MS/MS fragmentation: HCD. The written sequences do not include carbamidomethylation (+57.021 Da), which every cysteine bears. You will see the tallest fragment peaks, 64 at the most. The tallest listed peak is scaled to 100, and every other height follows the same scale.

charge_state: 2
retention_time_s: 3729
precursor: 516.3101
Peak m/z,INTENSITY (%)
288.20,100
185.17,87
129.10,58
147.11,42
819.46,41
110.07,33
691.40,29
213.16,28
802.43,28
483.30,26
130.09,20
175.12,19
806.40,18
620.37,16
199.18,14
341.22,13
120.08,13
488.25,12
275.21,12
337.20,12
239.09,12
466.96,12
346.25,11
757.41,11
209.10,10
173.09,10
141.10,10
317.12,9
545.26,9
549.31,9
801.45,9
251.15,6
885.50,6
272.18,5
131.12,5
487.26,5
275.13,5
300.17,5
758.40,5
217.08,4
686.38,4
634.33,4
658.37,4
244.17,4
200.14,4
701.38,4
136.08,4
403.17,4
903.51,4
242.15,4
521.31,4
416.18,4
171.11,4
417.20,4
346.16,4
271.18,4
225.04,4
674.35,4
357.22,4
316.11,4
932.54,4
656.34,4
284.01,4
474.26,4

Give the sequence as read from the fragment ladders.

The precursor has m/z 516.3101 and charge 2+, which gives a neutral mass of 1030.606 Da.

y ladder, starting at 19.018 for water plus a proton, read from the C-terminus:
y1 147.11: +128.09 = K
y2 275.21: +128.10 = K
y3 346.25: +71.04 = A
y4 483.30: +137.05 = H
y5 620.37: +137.07 = H
y6 691.40: +71.03 = A
y7 819.46: +128.06 = Q
y8 932.54: +113.08 = L/I
MH+ - last y ion: 99.07 = V

The b-ion series, read from the N-terminus, with a start of 1.007 (one proton):
b2 213.16: +212.15 = a gap that could be L/I + V
b3 341.22: +128.06 = Q
b5 549.31: +208.09 = a gap that could be A + H
b6 686.38: +137.07 = H
b7 757.41: +71.03 = A
b8 885.50: +128.09 = K
MH+ minus water minus the last b ion: 128.10 = K

Record: peptide VLQAHHAKK, matched; mass 1030.604 Da, calculated. The steps do not tell L from I, so the letters chosen there are not shown by the ladders.

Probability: 0.99
Identified fragments:
  147.11 y1
  275.21 y2
  346.25 y3
  483.30 y4
  620.37 y5
  691.40 y6
  819.46 y7
  932.54 y8
  213.16 b2
  341.22 b3
  549.31 b5
  686.38 b6
  757.41 b7
  885.50 b8
  129.10 y1-H2O
  130.09 y1-NH3
  802.43 y7-NH3
  185.17 a2
  200.14 internal-AK
  209.10 internal-AH
  242.15 internal-LQ
  275.13 internal-HH
  337.20 internal-HAK
  346.16 internal-AHH
  417.20 internal-AHHA
  474.26 internal-HHAK
  110.07 imm(H)